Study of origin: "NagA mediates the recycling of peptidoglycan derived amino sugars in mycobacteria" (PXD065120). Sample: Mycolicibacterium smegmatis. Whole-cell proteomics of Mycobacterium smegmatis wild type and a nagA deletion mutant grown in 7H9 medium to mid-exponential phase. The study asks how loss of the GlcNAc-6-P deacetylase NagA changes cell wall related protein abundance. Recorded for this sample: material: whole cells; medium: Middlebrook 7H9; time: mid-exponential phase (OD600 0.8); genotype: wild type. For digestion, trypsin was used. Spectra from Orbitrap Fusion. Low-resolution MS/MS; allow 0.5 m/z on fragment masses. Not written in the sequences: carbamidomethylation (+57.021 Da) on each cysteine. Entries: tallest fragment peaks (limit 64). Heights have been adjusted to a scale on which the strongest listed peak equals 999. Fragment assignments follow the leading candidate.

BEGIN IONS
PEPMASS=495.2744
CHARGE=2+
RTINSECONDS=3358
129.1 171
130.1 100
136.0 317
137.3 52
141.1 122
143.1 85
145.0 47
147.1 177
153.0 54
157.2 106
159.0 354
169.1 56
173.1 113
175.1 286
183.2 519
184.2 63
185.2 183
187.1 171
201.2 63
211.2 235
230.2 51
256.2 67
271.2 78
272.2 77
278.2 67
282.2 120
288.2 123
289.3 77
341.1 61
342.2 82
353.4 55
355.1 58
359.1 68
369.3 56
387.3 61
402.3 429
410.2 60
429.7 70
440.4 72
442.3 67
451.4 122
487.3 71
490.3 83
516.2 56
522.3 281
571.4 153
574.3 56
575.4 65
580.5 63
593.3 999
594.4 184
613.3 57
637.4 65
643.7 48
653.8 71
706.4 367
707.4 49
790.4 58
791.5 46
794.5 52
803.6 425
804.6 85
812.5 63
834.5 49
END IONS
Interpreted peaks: 175.1 = y1 +R, 288.2 = y2 +L, 451.4 = y3 +Y, 522.3 = y4 +A, 593.3 = y5 +A, 706.4 = y6 +L, 803.6 = y7 +P, 402.3 = y7(2+), 187.1 = b2 +GE, 157.2 = y1-H2O, 271.2 = y2-NH3, 575.4 = y5-H2O, 169.1 = b2-H2O, 159.0 = a2, 256.2 = a3, 136.0 = immonium Y, 594.4 = y5 13C, 707.4 = y6 13C, 804.6 = y7 13C
Proposed sequence: GEPLAAYLR 0.99
Modified residues: none | Formula: C45H72N12O13 | Intensity explained: 53% | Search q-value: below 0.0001 | Protein: Glycine cleavage T protein (Aminomethyl transferase) (MSMEI_5642, I7G8V2) | Protein positions: 105-113 | Protein's organism: Mycolicibacterium smegmatis | Measured neutral mass: 988.534 Da | Order taken from the database: G1-E2